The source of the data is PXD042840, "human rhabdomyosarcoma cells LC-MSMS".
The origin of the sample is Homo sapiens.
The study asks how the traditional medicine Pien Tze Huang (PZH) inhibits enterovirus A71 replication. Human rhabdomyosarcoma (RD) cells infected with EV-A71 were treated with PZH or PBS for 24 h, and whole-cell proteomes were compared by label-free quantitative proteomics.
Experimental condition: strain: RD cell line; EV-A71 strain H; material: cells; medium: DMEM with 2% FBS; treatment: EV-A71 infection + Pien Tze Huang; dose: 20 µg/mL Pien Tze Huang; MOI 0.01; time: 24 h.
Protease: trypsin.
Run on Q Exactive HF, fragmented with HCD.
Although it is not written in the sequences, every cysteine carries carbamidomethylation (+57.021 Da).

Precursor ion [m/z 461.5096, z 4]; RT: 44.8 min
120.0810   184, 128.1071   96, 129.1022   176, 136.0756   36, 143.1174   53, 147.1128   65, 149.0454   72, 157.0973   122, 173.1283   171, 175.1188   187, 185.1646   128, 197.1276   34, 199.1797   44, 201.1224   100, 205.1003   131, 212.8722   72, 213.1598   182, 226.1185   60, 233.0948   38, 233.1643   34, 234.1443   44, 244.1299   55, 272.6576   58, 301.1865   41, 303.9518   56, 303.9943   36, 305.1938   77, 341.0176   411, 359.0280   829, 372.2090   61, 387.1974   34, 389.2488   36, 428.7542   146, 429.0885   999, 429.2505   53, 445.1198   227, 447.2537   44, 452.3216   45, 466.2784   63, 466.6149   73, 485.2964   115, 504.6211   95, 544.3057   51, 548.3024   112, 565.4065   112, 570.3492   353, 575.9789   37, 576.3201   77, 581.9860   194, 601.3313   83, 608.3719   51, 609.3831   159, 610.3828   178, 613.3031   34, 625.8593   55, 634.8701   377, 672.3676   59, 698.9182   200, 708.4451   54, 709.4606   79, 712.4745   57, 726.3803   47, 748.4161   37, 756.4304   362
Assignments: {"175.1188": "y1 +R", "387.1974": "y3 +PD", "372.2090": "y6++ +LSR", "428.7542": "y7++ +L", "485.2964": "y8++ +L", "570.3492": "y10++ +GL", "634.8701": "y11++ +E", "698.9182": "y12++ +K", "466.2784": "y12+++", "756.4304": "y13++ +D", "504.6211": "y13+++", "548.3024": "y14+++ +M", "581.9860": "y15+++ +T", "201.1224": "b2 +VT", "613.3031": "y5-NH3", "726.3803": "y6-NH3", "625.8593": "y11-H2O++", "173.1283": "a2", "466.6149": "y12+++ isotope"}
First choice: VTMDKEGLLLLSRPDR (prob. 99%)
PTMs: none
Precursor error: +3.2 ppm
Explained intensity: 33%
Bond coverage: 11 of 15
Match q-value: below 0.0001
Measured neutral mass: 1842.009 Da
Order not fixed by the main ion series: G7-L8, L11-R13, P14-D15